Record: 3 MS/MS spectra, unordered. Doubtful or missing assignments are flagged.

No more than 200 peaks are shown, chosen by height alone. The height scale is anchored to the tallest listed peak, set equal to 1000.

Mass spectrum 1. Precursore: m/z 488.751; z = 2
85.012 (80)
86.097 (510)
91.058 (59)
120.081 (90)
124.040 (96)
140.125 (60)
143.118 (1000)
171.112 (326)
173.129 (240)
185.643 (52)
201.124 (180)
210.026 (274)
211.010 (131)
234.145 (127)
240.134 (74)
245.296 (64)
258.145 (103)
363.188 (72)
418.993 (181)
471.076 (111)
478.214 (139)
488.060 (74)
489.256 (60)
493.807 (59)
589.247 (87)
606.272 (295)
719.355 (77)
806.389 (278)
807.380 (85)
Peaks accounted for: y2 234.145, y3 363.188, y4 478.214, y5 606.272, y6 719.355, y7 806.389, b2 171.112, b3 258.145, y5-NH3 589.247, b3-H2O 240.134, a2 143.118, internal-LS-CO 173.129, internal-LS 201.124, imm. L/I 86.097
Candidates: {"GLSIQN[Deamidated]ESK": 0.99}
Formula: C40H69N11O17
Monoisotopic mass: 975.4873 Da
Intensity explained: 70%
Residues whose order the peaks leave open: G1-L2, S8-K9

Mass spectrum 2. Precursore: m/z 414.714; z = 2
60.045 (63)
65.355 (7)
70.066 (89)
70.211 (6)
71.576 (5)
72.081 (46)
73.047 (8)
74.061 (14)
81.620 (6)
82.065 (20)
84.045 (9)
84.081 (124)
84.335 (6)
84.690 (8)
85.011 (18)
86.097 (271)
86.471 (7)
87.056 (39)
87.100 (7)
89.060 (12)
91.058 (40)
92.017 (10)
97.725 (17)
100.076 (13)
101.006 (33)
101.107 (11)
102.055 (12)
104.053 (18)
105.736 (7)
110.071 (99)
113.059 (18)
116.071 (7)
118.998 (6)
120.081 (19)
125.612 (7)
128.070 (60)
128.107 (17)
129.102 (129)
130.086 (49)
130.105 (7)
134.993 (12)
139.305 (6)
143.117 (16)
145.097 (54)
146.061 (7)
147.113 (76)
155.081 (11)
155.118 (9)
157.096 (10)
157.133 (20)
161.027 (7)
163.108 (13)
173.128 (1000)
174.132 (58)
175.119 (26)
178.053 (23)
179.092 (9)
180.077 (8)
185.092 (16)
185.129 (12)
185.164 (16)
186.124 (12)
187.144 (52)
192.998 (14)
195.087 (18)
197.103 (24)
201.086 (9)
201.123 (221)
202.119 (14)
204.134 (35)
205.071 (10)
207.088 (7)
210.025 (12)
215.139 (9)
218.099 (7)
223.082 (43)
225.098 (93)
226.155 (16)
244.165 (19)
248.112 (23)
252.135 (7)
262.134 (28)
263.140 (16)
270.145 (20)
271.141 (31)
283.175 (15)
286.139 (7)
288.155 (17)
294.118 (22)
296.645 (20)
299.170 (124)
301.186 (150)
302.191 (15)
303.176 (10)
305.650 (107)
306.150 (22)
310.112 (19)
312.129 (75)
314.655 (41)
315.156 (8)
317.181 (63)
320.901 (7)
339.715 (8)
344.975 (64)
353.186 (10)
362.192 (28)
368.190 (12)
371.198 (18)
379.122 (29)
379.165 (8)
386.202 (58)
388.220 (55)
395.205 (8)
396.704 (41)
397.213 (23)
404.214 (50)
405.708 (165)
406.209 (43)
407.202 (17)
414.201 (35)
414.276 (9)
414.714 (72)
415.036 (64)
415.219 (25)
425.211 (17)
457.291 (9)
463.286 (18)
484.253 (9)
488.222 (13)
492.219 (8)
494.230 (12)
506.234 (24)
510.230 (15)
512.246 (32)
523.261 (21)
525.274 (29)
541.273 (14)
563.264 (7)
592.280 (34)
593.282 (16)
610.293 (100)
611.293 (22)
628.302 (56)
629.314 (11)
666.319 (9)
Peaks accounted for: y1 147.113, y2 204.134, y3 317.181, y4 404.214, y5 541.273, y5++ 271.141, y6 628.302, y6++ 314.655, y7++ 371.198, b2 201.123, b3 288.155, b4 425.211, b5 512.246, y1-H2O 129.102, y1-NH3 130.086, y2-H2O 186.124, y3-H2O 299.170, y4-H2O 386.202, y5-H2O 523.261, y5-H2O++ 262.134, y6-H2O 610.293, y6-H2O++ 305.650, y7-H2O++ 362.192, b3-H2O 270.145, b4-H2O 407.202, b5-H2O 494.230, a1 60.045, a2 173.128, a5 484.253, precursor-H2O++ 405.708, precursor++ 414.714, internal-SH-CO 197.103, internal-SP[Oxidation] 201.086, internal-SH-H2O 207.088, internal-SH 225.098, internal-SHS-H2O 294.118, internal-SHS 312.129, imm. P 70.066, imm. K-NH3 84.081, imm. L/I 86.097, imm. K 101.107, imm. H 110.071, imm. L/I 13C 87.100, y1-H2O 13C 130.105, a2 13C 174.132, y6-H2O++ 13C 306.150, y6++ 13C 315.156, precursor-H2O++ 13C 406.209, precursor++ 13C 415.219, y6-H2O 13C 611.293
Candidates: {"SLSHSP[Oxidation]GK": 0.75}

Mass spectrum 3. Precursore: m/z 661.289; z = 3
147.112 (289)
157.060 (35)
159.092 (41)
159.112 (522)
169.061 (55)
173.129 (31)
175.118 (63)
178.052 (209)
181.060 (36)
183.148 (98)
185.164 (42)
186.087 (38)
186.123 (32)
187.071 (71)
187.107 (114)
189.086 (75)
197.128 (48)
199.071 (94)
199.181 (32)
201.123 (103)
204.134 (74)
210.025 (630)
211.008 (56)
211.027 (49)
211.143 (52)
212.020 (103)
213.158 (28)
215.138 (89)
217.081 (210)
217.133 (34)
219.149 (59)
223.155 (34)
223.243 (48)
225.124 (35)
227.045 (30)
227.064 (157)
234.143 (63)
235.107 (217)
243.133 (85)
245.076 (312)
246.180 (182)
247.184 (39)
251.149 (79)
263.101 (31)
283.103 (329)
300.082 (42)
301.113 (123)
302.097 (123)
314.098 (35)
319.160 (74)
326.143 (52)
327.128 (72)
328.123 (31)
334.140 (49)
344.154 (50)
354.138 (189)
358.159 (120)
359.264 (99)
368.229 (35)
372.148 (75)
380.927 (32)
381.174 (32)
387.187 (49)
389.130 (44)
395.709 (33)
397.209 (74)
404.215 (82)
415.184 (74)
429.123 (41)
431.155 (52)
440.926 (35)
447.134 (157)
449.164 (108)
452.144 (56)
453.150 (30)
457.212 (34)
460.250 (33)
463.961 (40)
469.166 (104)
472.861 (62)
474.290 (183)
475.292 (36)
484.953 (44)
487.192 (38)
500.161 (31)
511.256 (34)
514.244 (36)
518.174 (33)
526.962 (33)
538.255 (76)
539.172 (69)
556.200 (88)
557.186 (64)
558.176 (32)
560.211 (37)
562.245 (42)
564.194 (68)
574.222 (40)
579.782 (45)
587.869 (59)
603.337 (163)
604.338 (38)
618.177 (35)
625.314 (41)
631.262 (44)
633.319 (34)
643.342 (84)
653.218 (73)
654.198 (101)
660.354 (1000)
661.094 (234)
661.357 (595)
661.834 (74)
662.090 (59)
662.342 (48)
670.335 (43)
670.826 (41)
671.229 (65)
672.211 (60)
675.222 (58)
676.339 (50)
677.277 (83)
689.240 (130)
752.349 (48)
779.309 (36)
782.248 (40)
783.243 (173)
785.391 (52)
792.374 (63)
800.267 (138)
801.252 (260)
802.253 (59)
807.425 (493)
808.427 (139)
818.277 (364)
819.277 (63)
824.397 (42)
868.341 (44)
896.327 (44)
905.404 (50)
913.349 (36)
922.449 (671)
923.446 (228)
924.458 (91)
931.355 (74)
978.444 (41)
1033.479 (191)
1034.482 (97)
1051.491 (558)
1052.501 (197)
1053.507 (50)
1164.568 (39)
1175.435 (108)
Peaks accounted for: y1 147.112, y2 246.180, y3 359.264, y4 474.290, y5 603.337, y7 807.425, y7++ 404.215, y8 922.449, y9 1051.491, y10 1164.568, b2 187.071, b3 301.113, b4 372.148, b7 689.240, b8 818.277, b9 931.355, b11 1175.435, y9-H2O 1033.479, b2-H2O 169.061, b3-H2O 283.103, b4-H2O 354.138, b5-H2O 469.166, b6-H2O 556.200, b6-NH3 557.186, b7-H2O 671.229, b7-NH3 672.211, b8-H2O 800.267, b8-NH3 801.252, b9-H2O 913.349, a4 344.154, internal-IV-CO 185.164, internal-NA 186.087, internal-IV 213.158, internal-EI-CO 215.138, internal-DE-CO 217.081, internal-EI-H2O 225.124, internal-DE-H2O 227.064, internal-DF-CO 235.107, internal-EI 243.133, internal-DE 245.076, internal-DF 263.101, internal-GED 302.097, internal-FGE 334.140, internal-DEI 358.159, internal-AN[Deamidated]SD 389.130, internal-GEDI 415.184, internal-N[Deamidated]SDE 447.134, internal-EDFG 449.164, y2 13C 247.184, y4 13C 475.292, y5 13C 604.338, b8-NH3 13C 802.253, y7 13C 808.427, b8 13C 819.277, y8 13C 923.446, y9-H2O 13C 1034.482, y9 13C 1052.501, y9 13C2 1053.507
Candidates: {"EGNAN[Deamidated]SDEIEDFGEDIVK": 0.95}
Formula: C82H124N20O37
Monoisotopic mass: 1980.8436 Da
Intensity explained: 51%
Residues whose order the peaks leave open: E1-G2, N5-D7, F12-G13

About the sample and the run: Species sampled: Arabidopsis thaliana. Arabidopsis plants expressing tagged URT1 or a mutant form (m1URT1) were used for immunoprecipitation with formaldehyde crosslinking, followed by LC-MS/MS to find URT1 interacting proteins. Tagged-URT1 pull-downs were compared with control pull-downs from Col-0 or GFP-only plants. Digestion protease: trypsin.